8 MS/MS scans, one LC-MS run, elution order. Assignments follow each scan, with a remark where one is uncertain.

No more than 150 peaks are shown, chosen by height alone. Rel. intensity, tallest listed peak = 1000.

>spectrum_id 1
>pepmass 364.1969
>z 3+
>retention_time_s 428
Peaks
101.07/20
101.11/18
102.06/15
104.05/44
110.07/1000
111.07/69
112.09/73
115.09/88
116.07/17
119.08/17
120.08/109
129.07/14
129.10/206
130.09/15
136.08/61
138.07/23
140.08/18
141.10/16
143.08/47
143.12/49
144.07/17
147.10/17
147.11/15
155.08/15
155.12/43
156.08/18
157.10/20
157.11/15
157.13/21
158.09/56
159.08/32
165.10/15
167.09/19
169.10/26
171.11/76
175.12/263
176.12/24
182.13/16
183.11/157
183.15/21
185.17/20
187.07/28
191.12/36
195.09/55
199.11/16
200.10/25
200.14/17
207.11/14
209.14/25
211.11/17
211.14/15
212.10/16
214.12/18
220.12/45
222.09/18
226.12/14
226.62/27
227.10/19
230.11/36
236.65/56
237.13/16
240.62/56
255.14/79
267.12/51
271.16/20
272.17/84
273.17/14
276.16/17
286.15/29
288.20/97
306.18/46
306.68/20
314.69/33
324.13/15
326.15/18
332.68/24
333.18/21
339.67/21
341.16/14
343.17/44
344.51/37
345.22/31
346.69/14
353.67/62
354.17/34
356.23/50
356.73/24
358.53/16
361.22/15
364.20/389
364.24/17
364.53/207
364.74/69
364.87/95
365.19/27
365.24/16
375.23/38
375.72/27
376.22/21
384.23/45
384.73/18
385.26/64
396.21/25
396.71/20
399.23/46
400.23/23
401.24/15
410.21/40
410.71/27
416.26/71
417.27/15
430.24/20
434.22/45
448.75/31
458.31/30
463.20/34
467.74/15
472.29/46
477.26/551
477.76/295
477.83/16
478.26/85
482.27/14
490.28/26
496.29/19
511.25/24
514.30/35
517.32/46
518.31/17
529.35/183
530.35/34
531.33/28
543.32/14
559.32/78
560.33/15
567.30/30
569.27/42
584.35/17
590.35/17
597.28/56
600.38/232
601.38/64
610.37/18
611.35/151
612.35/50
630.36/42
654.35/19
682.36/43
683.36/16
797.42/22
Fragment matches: none made
Candidates, best first: none found

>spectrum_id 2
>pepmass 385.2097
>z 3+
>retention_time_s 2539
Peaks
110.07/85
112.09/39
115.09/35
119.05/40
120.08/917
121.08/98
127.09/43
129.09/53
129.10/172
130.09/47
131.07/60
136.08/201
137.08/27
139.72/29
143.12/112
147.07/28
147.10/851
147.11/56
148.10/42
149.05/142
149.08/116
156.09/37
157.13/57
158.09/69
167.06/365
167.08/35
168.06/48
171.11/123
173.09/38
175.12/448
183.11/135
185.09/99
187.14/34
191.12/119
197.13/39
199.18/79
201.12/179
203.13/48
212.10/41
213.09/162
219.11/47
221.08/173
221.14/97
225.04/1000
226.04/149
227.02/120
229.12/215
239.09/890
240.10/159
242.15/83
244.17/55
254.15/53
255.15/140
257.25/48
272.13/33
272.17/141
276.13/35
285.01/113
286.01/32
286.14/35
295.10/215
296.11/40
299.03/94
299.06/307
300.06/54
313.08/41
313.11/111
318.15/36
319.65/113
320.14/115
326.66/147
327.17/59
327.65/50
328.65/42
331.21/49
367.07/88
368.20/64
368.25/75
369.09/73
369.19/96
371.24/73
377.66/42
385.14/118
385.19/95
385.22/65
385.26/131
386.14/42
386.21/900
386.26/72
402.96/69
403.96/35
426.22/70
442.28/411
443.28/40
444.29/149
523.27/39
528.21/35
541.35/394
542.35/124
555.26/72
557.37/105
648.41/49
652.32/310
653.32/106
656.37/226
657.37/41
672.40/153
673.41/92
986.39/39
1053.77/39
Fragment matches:
m/z 175.12: y1 +R
m/z 426.22: y3 +NH
m/z 555.26: y4 +E
m/z 652.32: y5 +P
m/z 326.66: y5^2
m/z 219.11: b2 +FA
m/z 276.13: b3 +G
m/z 158.09: y1-17
m/z 318.15: y5-17^2
m/z 191.12: a2
m/z 110.07: Imm-H
m/z 112.09: Imm-R-17
m/z 120.08: Imm-F
m/z 121.08: Imm-F M+1
m/z 653.32: y5 M+1
Candidates, best first:
1) FAGLLPENHR (75%)
Further peaks fit a co-eluting peptide: LDVAVPR [z=2] - b2 229.12, y2 272.17, y3 371.24, y4 442.28, y5 541.35, y6 656.37

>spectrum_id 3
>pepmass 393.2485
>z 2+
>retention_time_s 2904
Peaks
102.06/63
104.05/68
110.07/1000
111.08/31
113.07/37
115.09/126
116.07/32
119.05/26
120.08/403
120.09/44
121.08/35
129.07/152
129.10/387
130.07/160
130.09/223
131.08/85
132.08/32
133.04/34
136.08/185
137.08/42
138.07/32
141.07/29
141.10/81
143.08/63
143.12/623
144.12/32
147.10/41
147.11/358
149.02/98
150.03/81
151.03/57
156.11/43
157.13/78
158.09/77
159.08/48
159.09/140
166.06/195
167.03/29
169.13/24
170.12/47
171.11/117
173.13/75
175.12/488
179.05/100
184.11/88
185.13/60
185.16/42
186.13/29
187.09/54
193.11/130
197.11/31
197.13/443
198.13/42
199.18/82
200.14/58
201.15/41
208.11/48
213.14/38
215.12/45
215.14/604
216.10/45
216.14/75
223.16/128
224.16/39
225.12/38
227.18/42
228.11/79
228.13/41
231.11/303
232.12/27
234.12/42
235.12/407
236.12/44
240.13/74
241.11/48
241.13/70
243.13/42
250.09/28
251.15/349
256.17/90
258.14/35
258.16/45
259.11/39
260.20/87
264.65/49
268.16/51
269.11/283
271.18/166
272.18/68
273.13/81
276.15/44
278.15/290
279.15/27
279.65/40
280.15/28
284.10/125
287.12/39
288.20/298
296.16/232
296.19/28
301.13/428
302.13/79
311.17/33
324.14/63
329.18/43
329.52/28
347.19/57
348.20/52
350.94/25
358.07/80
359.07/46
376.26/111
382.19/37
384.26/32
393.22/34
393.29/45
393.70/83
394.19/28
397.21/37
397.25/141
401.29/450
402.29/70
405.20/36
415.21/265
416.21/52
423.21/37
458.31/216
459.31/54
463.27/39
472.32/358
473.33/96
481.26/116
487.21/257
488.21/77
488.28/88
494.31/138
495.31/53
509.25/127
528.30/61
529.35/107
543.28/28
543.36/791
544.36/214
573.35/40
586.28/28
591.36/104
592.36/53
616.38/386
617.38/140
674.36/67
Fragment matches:
m/z 175.12: y1 +R
m/z 288.20: y2 +I
m/z 401.29: y3 +L
m/z 472.32: y4 +A
m/z 543.36: y5 +A
m/z 243.13: b2 +EI
m/z 158.09: y1-17
m/z 271.18: y2-17
m/z 384.26: y3-17
m/z 225.12: b2-18
m/z 296.16: b3-18
m/z 102.06: a1
m/z 215.14: a2
m/z 256.17: IAA internal
m/z 216.14: a2 M+1
m/z 402.29: y3 M+1
m/z 473.33: y4 M+1
m/z 544.36: y5 M+1
Candidates, best first:
1) EIAALIR (80%)
Further peaks fit a co-eluting peptide: YHWVPPHLK [z=3] - y1 147.11, y2 260.20, b2 301.13, y3 397.25, b3 487.21, y4 494.31, b4 586.28, y5 591.36

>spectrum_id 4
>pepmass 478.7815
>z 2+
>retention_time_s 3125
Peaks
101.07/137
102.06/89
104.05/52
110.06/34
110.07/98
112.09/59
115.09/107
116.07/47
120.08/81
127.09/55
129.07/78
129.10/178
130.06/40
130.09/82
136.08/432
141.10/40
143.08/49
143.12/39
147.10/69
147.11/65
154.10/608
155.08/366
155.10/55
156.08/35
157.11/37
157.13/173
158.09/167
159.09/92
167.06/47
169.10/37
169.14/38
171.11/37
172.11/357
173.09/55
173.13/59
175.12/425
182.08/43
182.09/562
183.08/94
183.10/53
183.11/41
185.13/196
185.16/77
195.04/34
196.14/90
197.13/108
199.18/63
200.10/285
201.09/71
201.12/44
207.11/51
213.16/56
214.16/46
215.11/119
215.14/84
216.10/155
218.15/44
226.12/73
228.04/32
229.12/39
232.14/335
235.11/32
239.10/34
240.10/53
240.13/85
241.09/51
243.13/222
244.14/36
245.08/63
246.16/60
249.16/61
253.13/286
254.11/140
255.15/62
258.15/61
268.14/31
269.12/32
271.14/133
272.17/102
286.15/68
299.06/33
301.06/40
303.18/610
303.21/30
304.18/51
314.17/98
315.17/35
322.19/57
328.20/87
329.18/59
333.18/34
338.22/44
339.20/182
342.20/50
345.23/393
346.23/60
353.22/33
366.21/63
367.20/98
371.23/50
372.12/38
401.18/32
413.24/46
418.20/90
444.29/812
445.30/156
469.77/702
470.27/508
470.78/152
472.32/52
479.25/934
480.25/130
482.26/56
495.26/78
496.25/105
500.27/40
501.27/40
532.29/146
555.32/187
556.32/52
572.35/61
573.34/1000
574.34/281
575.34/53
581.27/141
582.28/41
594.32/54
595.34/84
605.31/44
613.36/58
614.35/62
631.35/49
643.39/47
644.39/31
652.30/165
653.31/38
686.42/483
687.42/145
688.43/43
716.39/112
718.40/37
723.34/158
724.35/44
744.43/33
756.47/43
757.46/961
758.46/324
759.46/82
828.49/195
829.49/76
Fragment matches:
m/z 175.12: y1 +R
m/z 232.14: y2 +G
m/z 345.23: y3 +L
m/z 444.29: y4 +V
m/z 573.34: y5 +E
m/z 686.42: y6 +L
m/z 757.46: y7 +A
m/z 828.49: y8 +A
m/z 200.10: b2 +QA
m/z 271.14: b3 +A
m/z 157.11: y1-18
m/z 158.09: y1-17
m/z 215.11: y2-17
m/z 328.20: y3-17
m/z 555.32: y5-18
m/z 182.09: b2-18
m/z 183.08: b2-17
m/z 253.13: b3-18
m/z 254.11: b3-17
m/z 366.21: b4-18
m/z 367.20: b4-17
m/z 495.26: b5-18
m/z 594.32: b6-18
m/z 101.07: a1
m/z 172.11: a2
m/z 469.77: p-18^2
m/z 115.09: AA-28 internal
m/z 143.08: AA internal
m/z 143.12: LG-28 internal
m/z 157.13: AL-28 internal
m/z 171.11: LG internal
m/z 185.13: AL internal
m/z 185.16: VL-28 internal
m/z 201.12: EV-28 internal
m/z 213.16: VL internal
m/z 215.14: LE-28 internal
m/z 229.12: EV internal
m/z 243.13: LE internal
m/z 314.17: ALE internal
m/z 342.20: LEV internal
m/z 413.24: ALEV internal
m/z 102.06: Imm-E
m/z 112.09: Imm-R-17
m/z 183.10: b2-18 M+1
m/z 244.14: LE internal M+1
m/z 315.17: ALE internal M+1
m/z 346.23: y3 M+1
m/z 445.30: y4 M+1
m/z 470.27: p-18^2 M+1
m/z 470.78: p-18^2 M+2
m/z 574.34: y5 M+1
m/z 575.34: y5 M+2
m/z 687.42: y6 M+1
m/z 688.43: y6 M+2
m/z 758.46: y7 M+1
m/z 759.46: y7 M+2
Candidates, best first:
1) QAALEVLGR (90%)
Residues whose order the peaks leave open: none
Further peaks fit a co-eluting peptide: EKELLVAAYDQR [z=3] - b2 258.15, y2 303.18, y3 418.20, b4 500.27, y4 581.27, b5 613.36, y5 652.30, y6 723.34

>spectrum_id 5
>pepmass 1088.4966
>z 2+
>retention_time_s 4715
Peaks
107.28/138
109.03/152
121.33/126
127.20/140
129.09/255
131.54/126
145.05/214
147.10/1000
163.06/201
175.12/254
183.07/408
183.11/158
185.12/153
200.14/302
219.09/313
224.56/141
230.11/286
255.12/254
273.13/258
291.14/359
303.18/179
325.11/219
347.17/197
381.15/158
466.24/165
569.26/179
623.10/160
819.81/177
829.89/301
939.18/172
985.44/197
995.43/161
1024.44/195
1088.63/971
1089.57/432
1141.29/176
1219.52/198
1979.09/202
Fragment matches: none made
Candidates, best first: no reliable match

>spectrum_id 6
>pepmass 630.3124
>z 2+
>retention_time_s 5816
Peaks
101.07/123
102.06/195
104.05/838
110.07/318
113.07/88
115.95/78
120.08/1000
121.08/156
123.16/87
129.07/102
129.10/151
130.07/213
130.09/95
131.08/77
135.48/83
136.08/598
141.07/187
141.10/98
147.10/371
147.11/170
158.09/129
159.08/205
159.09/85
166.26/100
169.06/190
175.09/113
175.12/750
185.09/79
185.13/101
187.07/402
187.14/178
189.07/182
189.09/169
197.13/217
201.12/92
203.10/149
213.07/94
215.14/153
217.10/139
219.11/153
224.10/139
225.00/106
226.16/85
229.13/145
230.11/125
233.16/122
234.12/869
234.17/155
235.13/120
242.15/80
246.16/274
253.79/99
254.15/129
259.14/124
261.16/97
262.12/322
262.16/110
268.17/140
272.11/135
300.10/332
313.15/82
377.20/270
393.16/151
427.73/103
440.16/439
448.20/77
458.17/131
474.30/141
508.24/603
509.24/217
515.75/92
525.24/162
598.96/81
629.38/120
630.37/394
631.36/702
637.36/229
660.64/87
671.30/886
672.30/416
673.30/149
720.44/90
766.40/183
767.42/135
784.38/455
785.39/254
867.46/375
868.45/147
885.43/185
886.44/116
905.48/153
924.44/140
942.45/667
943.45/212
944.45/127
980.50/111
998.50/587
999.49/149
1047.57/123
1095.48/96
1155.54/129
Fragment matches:
m/z 175.12: y1 +R
m/z 474.30: y4 +VVT
m/z 637.36: y5 +Y
m/z 766.40: y6 +E
m/z 867.46: y7 +T
m/z 998.50: y8 +M
m/z 262.12: b2 +NF
m/z 393.16: b3 +M
m/z 158.09: y1-17
m/z 259.14: y2-17
m/z 234.12: a2
m/z 102.06: Imm-E
m/z 104.05: Imm-M
m/z 120.08: Imm-F
m/z 136.08: Imm-Y
m/z 121.08: Imm-F M+1
m/z 235.13: a2 M+1
m/z 868.45: y7 M+1
Candidates, best first:
1) NFMTEYVVTR (85%)
Residues whose order the peaks leave open: N1-F2, V7-T9
Further peaks fit a co-eluting peptide: EGMGTLYMMAR [z=2] - b2 187.07, y2 246.16, y3 377.20, y4 508.24, y5 671.30, y6 784.38, y7 885.43, y8 942.45

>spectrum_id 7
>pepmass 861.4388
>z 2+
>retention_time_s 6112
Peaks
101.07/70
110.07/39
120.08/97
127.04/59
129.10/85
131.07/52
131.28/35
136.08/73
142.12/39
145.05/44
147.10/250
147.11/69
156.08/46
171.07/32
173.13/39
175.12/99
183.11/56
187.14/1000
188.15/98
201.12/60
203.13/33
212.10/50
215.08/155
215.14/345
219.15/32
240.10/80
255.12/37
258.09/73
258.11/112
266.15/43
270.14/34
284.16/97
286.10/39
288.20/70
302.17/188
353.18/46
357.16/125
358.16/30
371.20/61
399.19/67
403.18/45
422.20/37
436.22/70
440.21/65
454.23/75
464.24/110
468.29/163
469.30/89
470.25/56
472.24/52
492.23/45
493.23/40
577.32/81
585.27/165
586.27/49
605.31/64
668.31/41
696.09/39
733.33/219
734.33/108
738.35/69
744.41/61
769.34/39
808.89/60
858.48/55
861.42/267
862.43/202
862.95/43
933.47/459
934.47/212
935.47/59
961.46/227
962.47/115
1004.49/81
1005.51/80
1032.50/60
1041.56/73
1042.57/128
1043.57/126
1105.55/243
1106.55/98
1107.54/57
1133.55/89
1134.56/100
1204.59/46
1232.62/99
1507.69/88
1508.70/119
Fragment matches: none made
Candidates, best first: not identified

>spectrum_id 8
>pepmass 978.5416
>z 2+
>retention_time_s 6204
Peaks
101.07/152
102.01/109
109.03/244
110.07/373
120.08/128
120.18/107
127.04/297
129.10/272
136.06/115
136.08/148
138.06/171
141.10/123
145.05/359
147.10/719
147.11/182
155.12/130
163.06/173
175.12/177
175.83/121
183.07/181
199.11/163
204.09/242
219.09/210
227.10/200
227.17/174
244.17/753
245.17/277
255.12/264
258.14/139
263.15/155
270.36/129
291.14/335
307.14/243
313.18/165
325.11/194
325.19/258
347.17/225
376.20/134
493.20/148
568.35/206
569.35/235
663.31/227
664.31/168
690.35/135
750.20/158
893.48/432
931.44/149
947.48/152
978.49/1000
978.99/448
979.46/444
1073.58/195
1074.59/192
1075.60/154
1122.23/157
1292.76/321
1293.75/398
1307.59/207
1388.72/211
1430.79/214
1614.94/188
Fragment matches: none made
Candidates, best first: no confident match

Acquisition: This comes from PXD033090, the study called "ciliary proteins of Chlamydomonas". Sample organism: Chlamydomonas reinhardtii. Sample details: strain: 21gr (CC-1690, mt+); genotype: wild type; material: cilia. The protease used was trypsin. These are HCD spectra acquired on Q Exactive HF.